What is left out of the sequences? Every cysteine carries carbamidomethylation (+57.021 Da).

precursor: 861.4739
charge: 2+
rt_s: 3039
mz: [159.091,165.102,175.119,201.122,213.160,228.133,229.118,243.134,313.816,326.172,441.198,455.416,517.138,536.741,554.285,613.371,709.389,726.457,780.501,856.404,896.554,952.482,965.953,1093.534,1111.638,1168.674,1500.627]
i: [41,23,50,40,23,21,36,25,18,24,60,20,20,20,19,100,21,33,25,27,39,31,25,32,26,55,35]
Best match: [Gln->pyro-Glu]-QTLDLGNTGLLPLEVR (99%)
Modified residues: cyclisation to pyroglutamate on the N-terminus | Elemental formula: C76H128N20O25 | Monoisotopic mass: 1720.9359 Da | Mass error: -1.6 ppm | Bond coverage: 8 of 15 | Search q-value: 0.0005 | Observed mass: 1720.933 Da
Fragment annotation:
mz,ion
175.119,y(1)
613.371,y(5)
726.457,y(6)
896.554,y(8)
1111.638,y(10)
1168.674,y(11)
326.172,b(3)
441.198,b(4)
554.285,b(5)
201.122,LD-CO internal
229.118,LD internal
243.134,LE internal

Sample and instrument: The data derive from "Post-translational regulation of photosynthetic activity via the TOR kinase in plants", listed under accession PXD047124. Species sampled: Nicotiana benthamiana. Conditions of this sample: material: leaf; treatment: biotin labelling; time: 30 min; extract: streptavidin enrichment of biotinylated proteins. Cleaved with trypsin. Instrument = Q Exactive; fragmentation = HCD.